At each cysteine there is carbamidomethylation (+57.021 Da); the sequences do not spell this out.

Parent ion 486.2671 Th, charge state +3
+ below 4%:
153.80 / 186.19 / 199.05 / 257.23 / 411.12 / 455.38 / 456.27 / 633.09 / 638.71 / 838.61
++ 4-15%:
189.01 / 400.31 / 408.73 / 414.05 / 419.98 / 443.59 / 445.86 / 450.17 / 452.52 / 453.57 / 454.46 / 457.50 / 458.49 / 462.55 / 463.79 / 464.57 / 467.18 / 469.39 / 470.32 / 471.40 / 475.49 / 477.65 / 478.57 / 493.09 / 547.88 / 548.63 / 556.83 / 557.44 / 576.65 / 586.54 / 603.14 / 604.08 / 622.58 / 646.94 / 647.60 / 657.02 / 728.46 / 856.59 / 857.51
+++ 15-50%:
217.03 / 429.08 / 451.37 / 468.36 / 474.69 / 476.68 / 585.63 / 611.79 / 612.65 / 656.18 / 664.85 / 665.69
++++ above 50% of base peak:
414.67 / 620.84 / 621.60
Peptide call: SEAGKKGPGRPTGSK
Conf.: 0.99
Modified residues: none
Calculated monoisotopic mass: 1455.7794 Da
Intensity explained: 43%
Bonds covered: 7 of 14
Neutral mass: 1455.779 Da
Order taken from the database: S1-E2, P8-S14
Ion assignments: 414.67 y13+++ | 620.84 y13++ | 585.63 y12++ | 429.08 y9++ | 612.65 b13++ or y13-NH3++ | 656.18 b14++ | 217.03 b2 | 556.83 y11++ | 493.09 y10++ | 856.59 y9 | 646.94 b14-H2O++ | 189.01 a2 | 400.31 y8++ | 857.51 y9 iso1 | 199.05 b2-H2O

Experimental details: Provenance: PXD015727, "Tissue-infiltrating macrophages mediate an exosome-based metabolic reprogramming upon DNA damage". Sample species: Mus musculus. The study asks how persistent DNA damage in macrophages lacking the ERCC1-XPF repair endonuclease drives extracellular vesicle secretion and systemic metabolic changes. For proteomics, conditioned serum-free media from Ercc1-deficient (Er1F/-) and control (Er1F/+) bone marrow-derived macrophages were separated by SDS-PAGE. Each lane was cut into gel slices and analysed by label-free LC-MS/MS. Serum-free BMDM media (24 h) concentrated with Amicon filters, 10% SDS-PAGE, lane cut into 16 slices, in-gel trypsin digestion; nLC-ESI-MS/MS on LTQ-Orbitrap XL with Easy nLC, C18 Reprosil column, water-acetonitrile gradient. Sample conditions: run type: fraction series; material: bone marrow-derived macrophage conditioned medium; medium: serum-free medium; time: 24 hours culture; extract: SDS-PAGE gel slices, in-gel trypsin digest. Digestion: trypsin. Fragment m/z values are accurate only to about 0.5.